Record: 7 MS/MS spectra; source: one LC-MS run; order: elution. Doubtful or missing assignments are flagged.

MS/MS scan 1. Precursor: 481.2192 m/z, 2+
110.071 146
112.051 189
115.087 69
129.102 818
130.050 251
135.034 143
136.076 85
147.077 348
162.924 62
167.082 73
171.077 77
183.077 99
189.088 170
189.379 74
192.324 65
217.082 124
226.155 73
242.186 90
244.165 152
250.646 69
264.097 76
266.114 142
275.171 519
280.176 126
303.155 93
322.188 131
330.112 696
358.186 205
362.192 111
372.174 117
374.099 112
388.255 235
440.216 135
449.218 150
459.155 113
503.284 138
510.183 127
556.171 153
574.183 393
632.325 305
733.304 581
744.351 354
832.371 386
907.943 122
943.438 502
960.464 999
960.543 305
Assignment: [Gln->pyro-Glu]-QAM[Oxidation]EDIKQ
Reliability: 98%
Runners-up: none found
Labelled peaks: y1 at 147.077, y2 at 275.171, y3 at 388.255, y4 at 503.284, y5 at 632.325, b2 at 183.077, b3 at 330.112, b4 at 459.155, b5 at 574.183, y1-NH3 at 130.050, b3-CH4SO at 266.114, b5-CH4SO at 510.183, b5-H2O at 556.171, parent-CH4SO++ at 449.218

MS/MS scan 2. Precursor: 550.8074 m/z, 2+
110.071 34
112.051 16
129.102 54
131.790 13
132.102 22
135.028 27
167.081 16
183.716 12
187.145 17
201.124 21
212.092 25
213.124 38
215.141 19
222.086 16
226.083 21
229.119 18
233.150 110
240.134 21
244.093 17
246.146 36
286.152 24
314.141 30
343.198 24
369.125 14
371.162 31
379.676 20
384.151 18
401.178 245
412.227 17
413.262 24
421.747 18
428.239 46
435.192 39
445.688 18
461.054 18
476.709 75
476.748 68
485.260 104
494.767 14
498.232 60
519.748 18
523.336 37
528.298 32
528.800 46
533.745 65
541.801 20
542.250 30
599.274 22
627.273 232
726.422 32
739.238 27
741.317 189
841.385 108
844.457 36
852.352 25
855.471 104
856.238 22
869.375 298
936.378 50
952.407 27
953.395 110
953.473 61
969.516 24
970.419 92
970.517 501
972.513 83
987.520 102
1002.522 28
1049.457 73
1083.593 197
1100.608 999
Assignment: KQRIAEENI
Reliability: 90%
Runners-up: none found
Labelled peaks: y1 at 132.102, y2 at 246.146, y7 at 844.457, y8 at 972.513, b3 at 413.262, b6 at 726.422, b7 at 855.471, b7++ at 428.239, b8 at 969.516, b8++ at 485.260, y2-NH3 at 229.119, b2-NH3 at 240.134, b8-NH3++ at 476.748, parent-H2O++ at 541.801, parent at 1100.608

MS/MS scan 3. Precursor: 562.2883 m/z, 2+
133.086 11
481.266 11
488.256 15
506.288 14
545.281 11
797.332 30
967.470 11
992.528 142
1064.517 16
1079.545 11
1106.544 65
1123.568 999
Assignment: REFGNLTRM
Reliability: 60%
Runners-up: none found
Labelled peaks: y8 at 967.470, parent at 1123.568

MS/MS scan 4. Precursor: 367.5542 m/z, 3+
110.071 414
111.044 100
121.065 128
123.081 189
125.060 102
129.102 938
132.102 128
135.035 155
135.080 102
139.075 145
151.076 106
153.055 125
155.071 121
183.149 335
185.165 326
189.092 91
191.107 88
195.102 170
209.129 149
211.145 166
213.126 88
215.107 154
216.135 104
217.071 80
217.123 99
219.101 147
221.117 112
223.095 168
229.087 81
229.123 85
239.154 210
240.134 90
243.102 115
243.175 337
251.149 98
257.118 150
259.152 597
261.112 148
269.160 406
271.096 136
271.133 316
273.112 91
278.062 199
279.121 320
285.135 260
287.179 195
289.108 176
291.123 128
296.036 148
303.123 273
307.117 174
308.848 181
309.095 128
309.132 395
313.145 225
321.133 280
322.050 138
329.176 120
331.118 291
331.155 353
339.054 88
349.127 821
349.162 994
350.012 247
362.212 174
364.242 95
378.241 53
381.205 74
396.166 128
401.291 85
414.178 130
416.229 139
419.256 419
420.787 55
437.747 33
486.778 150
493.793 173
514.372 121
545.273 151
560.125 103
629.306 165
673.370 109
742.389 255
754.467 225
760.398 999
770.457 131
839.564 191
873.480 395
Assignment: KVLSKEFHL
Reliability: 99%
Runners-up: none found
Labelled peaks: y1 at 132.102, y2 at 269.160, y3 at 416.229, y4 at 545.273, y5 at 673.370, y6 at 760.398, y7 at 873.480, y8++ at 486.778, y2-H2O at 251.149, y6-H2O at 742.389, b2-NH3 at 211.145, imm. H at 110.071

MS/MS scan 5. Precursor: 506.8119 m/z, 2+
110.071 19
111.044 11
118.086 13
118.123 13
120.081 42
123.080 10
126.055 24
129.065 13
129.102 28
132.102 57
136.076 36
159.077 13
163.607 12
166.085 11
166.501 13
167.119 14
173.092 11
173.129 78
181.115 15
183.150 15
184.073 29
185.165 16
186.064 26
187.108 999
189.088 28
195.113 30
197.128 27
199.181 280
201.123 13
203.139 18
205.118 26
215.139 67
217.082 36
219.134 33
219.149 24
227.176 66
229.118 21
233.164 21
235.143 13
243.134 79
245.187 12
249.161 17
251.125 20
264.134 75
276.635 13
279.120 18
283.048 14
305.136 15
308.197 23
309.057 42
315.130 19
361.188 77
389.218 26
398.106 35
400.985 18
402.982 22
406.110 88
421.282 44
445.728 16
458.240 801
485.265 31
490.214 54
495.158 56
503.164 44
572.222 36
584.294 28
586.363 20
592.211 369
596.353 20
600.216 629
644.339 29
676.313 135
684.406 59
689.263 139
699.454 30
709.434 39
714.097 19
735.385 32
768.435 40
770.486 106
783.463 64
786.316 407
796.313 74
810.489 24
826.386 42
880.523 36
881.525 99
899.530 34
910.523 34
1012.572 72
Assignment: IEAIRGQIL
Reliability: 90%
Runners-up: none found
Labelled peaks: y1 at 132.102, y2 at 245.187, y5 at 586.363, y6 at 699.454, y7 at 770.486, y8 at 899.530, b2 at 243.134, b7 at 768.435, b8 at 881.525, y2-H2O at 227.176, a2 at 215.139

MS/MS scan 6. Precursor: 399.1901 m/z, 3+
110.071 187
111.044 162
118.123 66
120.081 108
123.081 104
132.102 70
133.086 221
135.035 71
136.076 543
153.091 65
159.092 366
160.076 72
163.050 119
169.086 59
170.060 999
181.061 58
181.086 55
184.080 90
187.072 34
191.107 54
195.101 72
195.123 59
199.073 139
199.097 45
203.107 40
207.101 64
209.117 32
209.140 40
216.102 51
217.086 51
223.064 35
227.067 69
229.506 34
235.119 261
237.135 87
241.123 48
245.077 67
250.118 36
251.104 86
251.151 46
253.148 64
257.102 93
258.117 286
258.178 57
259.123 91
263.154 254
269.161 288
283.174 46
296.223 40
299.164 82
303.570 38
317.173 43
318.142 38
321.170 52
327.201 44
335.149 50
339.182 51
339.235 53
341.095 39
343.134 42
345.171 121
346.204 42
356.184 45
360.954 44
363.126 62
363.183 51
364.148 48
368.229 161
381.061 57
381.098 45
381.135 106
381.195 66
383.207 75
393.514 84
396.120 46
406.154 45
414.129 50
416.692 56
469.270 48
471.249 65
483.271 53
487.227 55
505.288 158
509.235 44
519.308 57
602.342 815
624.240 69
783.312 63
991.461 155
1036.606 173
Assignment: WEDYPHVHL
Reliability: 99%
Runners-up: none found
Labelled peaks: y1 at 132.102, y2 at 269.161, y3 at 368.229, y4 at 505.288, y4++ at 253.148, y5 at 602.342, y6++ at 383.207, y2-H2O at 251.151, y8-H2O at 991.461, parent-NH3+++ at 393.514, int. PHVH at 471.249, imm. H at 110.071, imm. Y at 136.076, imm. W at 159.092

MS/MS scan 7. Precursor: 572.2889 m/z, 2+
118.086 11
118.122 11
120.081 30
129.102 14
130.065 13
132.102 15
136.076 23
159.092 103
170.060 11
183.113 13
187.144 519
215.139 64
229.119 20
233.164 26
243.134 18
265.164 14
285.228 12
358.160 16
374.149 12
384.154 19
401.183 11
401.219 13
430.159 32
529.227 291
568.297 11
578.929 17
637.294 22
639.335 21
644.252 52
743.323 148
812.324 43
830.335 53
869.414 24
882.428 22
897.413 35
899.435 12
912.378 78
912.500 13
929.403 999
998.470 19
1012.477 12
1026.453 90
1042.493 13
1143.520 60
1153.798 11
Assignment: LEDPLAGMNAL
Reliability: 90%
Runners-up: none found
Labelled peaks: y1 at 132.102, b2 at 243.134, b3 at 358.160, b5 at 568.297, b6 at 639.335, b10 at 1012.477, a2 at 215.139

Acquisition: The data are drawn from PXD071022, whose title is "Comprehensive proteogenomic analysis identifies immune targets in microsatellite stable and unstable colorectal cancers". This sample is of Homo sapiens origin. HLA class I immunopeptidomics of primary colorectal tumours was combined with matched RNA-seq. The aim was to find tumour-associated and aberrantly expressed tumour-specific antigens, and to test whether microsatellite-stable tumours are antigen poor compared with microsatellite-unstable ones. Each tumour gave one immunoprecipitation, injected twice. Conditions of this sample: material: primary tumor tissue (colon); clinical group: colorectal adenocarcinoma; extract: HLA class I peptides (W6/32 immunoprecipitation). The peptides were analyzed without enzymatic digestion. Instrument for these spectra: Orbitrap Ascend.